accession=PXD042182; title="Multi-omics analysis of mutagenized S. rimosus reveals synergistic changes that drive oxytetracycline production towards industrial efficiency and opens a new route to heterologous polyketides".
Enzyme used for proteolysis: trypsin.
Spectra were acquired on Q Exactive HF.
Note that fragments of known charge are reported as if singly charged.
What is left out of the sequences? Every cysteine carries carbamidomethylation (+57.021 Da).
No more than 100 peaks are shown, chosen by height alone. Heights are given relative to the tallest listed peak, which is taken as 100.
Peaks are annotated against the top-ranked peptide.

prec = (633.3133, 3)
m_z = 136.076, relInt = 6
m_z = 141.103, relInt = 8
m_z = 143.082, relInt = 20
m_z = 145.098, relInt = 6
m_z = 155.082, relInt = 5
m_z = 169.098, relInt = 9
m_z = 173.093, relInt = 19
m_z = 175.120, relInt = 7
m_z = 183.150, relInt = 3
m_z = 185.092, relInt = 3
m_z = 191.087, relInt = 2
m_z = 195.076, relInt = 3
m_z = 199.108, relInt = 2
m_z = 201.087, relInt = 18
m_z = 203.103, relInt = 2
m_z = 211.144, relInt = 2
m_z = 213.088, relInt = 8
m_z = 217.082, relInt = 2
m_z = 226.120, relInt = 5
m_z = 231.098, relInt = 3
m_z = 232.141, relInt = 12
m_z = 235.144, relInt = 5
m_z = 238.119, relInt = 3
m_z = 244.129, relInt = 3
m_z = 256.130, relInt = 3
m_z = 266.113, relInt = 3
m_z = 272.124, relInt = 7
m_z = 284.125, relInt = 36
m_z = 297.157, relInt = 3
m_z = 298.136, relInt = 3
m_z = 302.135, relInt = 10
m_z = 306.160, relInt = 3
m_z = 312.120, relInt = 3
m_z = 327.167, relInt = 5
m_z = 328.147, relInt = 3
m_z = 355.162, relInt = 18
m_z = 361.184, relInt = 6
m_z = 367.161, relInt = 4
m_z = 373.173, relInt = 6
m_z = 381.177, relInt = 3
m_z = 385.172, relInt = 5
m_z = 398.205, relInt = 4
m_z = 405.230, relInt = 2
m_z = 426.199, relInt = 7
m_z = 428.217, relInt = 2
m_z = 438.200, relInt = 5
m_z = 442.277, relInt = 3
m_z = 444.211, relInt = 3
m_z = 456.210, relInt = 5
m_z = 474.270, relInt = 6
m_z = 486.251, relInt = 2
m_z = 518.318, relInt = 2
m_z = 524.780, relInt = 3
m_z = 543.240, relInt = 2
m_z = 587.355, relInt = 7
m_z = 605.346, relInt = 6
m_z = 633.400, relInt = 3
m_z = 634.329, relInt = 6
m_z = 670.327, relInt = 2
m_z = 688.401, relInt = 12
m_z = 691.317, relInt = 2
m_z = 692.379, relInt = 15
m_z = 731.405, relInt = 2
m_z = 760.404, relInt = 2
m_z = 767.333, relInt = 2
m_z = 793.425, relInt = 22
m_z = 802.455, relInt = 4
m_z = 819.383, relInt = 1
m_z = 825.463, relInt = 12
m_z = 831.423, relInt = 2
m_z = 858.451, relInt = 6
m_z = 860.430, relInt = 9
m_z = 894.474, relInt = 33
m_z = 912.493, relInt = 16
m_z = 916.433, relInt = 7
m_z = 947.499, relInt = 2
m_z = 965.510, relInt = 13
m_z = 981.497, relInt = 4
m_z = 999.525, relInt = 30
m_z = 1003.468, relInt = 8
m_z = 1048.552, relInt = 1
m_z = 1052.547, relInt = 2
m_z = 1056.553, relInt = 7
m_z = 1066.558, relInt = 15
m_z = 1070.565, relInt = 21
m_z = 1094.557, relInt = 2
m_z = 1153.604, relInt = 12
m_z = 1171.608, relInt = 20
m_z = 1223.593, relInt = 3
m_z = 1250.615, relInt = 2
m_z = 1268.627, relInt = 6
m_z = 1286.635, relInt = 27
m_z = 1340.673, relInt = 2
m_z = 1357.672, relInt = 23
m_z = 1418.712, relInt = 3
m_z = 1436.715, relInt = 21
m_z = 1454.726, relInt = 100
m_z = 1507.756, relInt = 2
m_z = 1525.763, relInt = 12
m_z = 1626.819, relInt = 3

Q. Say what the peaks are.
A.
- internal AP-CO, 141.103
- b2, 143.082
- internal TA-CO, 145.098
- internal TA-H2O, 155.082
- internal AP, 169.098
- internal TA, 173.093
- y1, 175.120
- internal AE, 201.087
- internal ET-CO, 203.103
- internal ET-H2O, 213.088
- internal DT, 217.082
- internal ET, 231.098
- y2, 232.141
- a3, 244.129
- b3, 272.124
- internal PAD, 284.125
- internal AET, 302.135
- b4-H2O, 355.162
- y3, 361.184
- b4, 373.173
- internal PADT, 385.172
- b5-H2O, 426.199
- b5, 444.211
- internal PADTA, 456.210
- y4, 474.270
- internal PADTAS, 543.240
- y5, 587.355
- y6, 688.401
- y7, 825.463
- y8-H2O, 894.474
- y8, 912.493
- y9, 999.525
- y10-H2O, 1052.547
- y10, 1070.565
- y11-H2O, 1153.604
- y11, 1171.608
- y12-H2O, 1268.627
- y12, 1286.635
- y13, 1357.672
- y14-H2O, 1436.715
- y14, 1454.726
- y15-H2O, 1507.756
- y15, 1525.763
- y16, 1626.819

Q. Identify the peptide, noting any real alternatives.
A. AAETAPADTASSHTLLEGR
Est. probability: 0.99
Could also be: nothing close